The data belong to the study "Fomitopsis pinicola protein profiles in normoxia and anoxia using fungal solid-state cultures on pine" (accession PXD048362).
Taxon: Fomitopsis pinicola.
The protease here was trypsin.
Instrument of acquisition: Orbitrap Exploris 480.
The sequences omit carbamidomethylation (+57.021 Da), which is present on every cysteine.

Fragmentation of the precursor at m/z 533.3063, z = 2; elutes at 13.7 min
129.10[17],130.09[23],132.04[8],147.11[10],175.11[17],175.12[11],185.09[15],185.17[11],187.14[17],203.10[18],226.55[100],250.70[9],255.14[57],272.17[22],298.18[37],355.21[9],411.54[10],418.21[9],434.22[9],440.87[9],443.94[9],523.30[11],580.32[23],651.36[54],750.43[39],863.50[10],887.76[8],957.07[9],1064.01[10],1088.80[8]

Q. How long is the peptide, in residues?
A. It has 11 residues.

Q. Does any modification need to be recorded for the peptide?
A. No modifications to list.

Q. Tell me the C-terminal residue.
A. Lysine, symbol K.

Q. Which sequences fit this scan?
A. TTIVAGPAHAK 99%

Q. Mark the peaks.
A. 129.10 [y1-H2O]; 130.09 [y1-NH3]; 147.11 [y1]; 175.11 [a2]; 185.09 [b2-H2O]; 203.10 [b2]; 298.18 [b3-H2O]; 355.21 [y3]; 523.30 [y5]; 580.32 [y6]; 651.36 [y7]; 750.43 [y8]; 863.50 [y9]